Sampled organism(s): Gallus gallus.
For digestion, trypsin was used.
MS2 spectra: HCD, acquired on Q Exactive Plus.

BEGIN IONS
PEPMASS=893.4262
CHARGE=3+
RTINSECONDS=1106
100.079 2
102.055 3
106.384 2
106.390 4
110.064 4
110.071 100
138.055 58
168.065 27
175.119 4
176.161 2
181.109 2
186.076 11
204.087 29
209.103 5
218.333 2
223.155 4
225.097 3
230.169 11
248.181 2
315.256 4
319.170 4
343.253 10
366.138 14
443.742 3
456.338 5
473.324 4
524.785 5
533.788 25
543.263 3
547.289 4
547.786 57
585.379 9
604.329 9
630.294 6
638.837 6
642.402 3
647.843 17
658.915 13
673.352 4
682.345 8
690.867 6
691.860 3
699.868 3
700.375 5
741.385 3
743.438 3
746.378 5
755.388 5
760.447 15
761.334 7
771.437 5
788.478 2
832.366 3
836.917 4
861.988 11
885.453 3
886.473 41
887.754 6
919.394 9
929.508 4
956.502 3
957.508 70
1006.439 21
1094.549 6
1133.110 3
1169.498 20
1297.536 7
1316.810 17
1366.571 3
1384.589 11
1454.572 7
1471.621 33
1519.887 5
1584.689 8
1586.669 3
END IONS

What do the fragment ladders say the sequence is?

The neutral mass is 2677.257 Da for the 3+ precursor at m/z 893.4262.

For the y series, read from the C-terminus and start from water plus a proton (19.018):
y1 175.119: +156.101 = R
y3 319.170: +144.051 = a gap that may be G + S (this step gives no order)
y5 543.263: +224.093 = a gap that may be H + S (this step gives no order)
y6 630.294: +87.031 = S
y7 761.334: +131.040 = M
y8 832.366: +71.032 = A
y9 919.394: +87.028 = S
y10 1006.439: +87.045 = S
y11 1169.498: +163.059 = Y
y13 1384.589: +215.091 = a gap that may be N + T, or Q + S (this step gives no order)
y14 1471.621: +87.032 = S
y15 1584.689: +113.068 = L/I
Last y ion to MH+: 1093.58 = a gap of unknown composition

Start at 1.007 (a proton) and follow the b series from the N-terminus:
b1 343.253: +342.246 = L/I with the terminal +229.16
b2 456.338: +113.085 = L/I
b3 585.379: +129.041 = E
b4 642.402: +57.023 = G
b5 771.437: +129.035 = E
b6 886.473: +115.036 = D
b7 957.508: +71.035 = A

Joining the ladders at b 957.508 and y 1584.689: 137.07 = H

Combined: (+229.16)-LLEGEDAHLS{215.091}YSSAMS{224.093}{144.051}R. These steps give only the mass of each gap. Any L could be I.

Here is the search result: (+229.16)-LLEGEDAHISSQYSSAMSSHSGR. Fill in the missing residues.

- SQ: calculated 215.091, observed 215.091
- SH: calculated 224.091, observed 224.093
- SG: calculated 144.053, observed 144.051
Its calculated mass is 2677.260 Da, and the precursor gives 2677.257.

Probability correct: 0.99
Assigned peaks:
- y1, 175.119
- y3, 319.170
- y5, 543.263
- y6, 630.294
- y7, 761.334
- y8, 832.366
- y9, 919.394
- y10, 1006.439
- y11, 1169.498
- y13, 1384.589
- y14, 1471.621
- y15, 1584.689
- b1, 343.253
- b2, 456.338
- b3, 585.379
- b4, 642.402
- b5, 771.437
- b6, 886.473
- b7, 957.508
- b8++, 547.786
- b9++, 604.329
- b10++, 647.843
- b12++, 755.388
- b13++, 836.917
- y13-H2O, 1366.571
- b10-H2O++, 638.837
- b12-H2O++, 746.378
- a1, 315.256
- a7, 929.508
- precursor-NH3+++, 887.754
- internal AH-CO, 181.109
- internal AH, 209.103
- internal SH, 225.097
- immonium E, 102.055
- immonium H, 110.071
- intact tag, 230.169